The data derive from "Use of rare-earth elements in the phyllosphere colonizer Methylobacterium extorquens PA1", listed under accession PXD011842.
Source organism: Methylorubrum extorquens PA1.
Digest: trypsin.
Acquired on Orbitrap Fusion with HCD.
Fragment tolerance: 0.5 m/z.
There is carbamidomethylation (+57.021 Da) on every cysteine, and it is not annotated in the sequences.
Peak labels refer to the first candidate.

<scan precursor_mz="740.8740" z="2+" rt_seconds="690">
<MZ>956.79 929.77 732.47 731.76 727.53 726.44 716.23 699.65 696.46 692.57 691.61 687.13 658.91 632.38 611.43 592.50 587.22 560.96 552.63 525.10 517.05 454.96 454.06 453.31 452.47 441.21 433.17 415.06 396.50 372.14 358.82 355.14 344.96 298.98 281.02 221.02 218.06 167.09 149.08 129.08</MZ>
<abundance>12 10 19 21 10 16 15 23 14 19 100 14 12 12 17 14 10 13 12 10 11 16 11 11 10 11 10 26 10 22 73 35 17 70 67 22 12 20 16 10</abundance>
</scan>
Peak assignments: y2 +AK at 218.06; y7 at 699.65; y9 +EK at 956.79; b6 at 525.10; y1-18 at 129.08; a2 at 167.09; prec-18^2 at 731.76
Match: HGASGDEKPGLVDAK (0.60)
Measured neutral mass: 1479.733 Da